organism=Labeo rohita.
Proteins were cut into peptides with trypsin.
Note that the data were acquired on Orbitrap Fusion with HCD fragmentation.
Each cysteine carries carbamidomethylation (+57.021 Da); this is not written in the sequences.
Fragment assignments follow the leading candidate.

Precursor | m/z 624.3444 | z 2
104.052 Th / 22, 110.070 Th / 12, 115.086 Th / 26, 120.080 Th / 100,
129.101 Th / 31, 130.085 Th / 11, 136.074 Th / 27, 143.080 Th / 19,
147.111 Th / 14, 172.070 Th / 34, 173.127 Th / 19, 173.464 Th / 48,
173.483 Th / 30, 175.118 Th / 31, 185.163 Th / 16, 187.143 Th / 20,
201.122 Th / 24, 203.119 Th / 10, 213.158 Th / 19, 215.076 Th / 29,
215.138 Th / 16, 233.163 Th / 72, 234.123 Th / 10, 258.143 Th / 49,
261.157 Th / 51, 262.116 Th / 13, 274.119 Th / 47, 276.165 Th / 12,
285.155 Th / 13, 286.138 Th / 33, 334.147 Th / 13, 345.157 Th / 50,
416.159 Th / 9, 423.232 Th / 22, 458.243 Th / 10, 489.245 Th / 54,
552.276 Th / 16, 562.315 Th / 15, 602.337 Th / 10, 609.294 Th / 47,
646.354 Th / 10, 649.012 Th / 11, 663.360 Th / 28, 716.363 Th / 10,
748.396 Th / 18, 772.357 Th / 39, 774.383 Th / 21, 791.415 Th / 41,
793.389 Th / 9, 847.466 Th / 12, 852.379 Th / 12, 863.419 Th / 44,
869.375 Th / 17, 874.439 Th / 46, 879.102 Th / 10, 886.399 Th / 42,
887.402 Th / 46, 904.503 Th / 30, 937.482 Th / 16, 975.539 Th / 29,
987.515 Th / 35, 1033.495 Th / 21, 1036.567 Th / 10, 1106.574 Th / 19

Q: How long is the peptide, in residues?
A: 12 residues.

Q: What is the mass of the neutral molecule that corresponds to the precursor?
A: Computed: 1246.674 Da. Method: (m/z − 1.00728) × 2.

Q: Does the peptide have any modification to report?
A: No.

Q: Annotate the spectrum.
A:
  147.11 y1 +K
  489.25 y5
  602.34 y6 +L
  716.36 y7 +N
  874.44 y9 +GT
  261.16 b2 +LF
  646.35 b6
  987.52 b9 +LPM
  129.10 y1-18
  130.09 y1-17
  233.16 a2
  104.05 immonium M
  120.08 immonium F

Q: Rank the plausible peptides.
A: LFLGTNLPMGGK
Certainty: confident
Runners-up: none

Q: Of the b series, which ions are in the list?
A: b2, b6 and b9.